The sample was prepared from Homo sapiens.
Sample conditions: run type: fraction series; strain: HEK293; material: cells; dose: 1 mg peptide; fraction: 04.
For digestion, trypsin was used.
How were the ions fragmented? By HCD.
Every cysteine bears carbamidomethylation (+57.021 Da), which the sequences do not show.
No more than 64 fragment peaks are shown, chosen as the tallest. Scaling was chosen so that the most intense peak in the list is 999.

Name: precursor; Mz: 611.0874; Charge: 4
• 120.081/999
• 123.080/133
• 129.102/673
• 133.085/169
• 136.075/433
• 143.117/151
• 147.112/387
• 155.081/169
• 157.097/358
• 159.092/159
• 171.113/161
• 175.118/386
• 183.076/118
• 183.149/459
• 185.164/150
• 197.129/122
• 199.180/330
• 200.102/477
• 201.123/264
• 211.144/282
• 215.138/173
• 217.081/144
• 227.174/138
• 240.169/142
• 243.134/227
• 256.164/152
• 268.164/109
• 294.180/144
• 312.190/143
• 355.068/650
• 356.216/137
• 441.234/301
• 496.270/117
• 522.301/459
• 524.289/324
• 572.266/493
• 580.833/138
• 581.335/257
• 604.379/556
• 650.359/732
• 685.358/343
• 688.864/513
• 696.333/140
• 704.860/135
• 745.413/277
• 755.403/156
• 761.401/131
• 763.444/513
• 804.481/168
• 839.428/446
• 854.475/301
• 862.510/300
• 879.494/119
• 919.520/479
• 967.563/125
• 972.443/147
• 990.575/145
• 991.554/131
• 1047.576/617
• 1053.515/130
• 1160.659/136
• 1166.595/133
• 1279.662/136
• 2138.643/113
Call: PITEMLPGILSQ(+0.98)LGADSLTSLRK - 0.99
Modified residues: deamidation on Q12; Precursor mass error: -1.7 ppm; Matched intensity: 39%; Bond coverage: 14 of 22; Taxon: Homo sapiens; Precursor neutral mass: 2440.320 Da
Explained peaks: 129.102 -> y1-H2O, 1047.576 -> y10, 604.379 -> y5, 688.864 -> y13 2+, 572.266 -> b5, 919.520 -> y8, 183.149 -> a2, 839.428 -> b8, 147.112 -> y1, 685.358 -> b6, 524.289 -> y10 2+, 441.234 -> b4, 211.144 -> b2, 745.413 -> y14 2+, 804.481 -> y7, 294.180 -> b3-H2O, 312.190 -> b3, 580.833 -> y11 2+, 1160.659 -> y11, 268.164 -> int LPG